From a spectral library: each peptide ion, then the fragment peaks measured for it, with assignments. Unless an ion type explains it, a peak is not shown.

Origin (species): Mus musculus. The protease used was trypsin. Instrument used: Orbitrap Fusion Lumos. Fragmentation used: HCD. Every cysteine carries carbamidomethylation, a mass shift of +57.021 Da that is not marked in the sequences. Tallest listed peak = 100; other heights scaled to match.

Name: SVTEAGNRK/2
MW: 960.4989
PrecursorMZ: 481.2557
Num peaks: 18
112.087 4 immonium R-NH3
129.102 71 y1-H2O
130.086 10 y1-NH3
147.113 15 y1
159.113 100 a2
169.097 5 b2-H2O
187.107 38 b2
203.102 10 internal TE-CO
231.097 13 internal TE
270.144 5 b3-H2O
288.155 5 b3
388.206 42 y7++
472.246 5 precursor-H2O++
474.277 14 y4
545.315 34 y5
657.337 4 y6-NH3
674.353 14 y6
775.406 56 y7
Reliability: secure, 99%

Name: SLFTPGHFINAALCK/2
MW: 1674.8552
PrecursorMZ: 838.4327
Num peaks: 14
110.071 20 immonium H
120.081 100 immonium F
129.102 58 y1-H2O
147.113 15 y1
173.129 41 a2
201.123 68 b2
249.124 11 internal FT
307.143 59 y2
348.193 19 b3
420.228 14 y3
614.318 66 y11++
664.842 20 y12++
936.493 15 y8
1227.634 43 y11
Reliability: secure, 99%

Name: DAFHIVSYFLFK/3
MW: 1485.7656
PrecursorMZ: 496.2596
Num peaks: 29
110.072 45 immonium H
120.081 97 immonium F
129.102 37 y1-H2O
130.086 21 y1-NH3
136.076 88 immonium Y
147.113 37 y1
159.076 100 a2
187.071 25 b2
223.155 8 internal HI-CO
233.165 23 internal FL-CO
251.151 14 internal HI
257.139 8 internal FH-CO
261.159 18 internal FL
285.134 59 internal FH
294.181 60 y2
398.172 13 internal SYF
398.216 15 internal FHI
407.264 27 y3
443.204 6 a4
471.199 51 b4
554.335 37 y4
577.325 6 y9++
584.284 33 b5
683.342 8 b6
717.397 7 y5
752.369 14 b7-H2O
804.427 23 y6
903.487 22 y7
1016.577 16 y8
Reliability: secure, 99%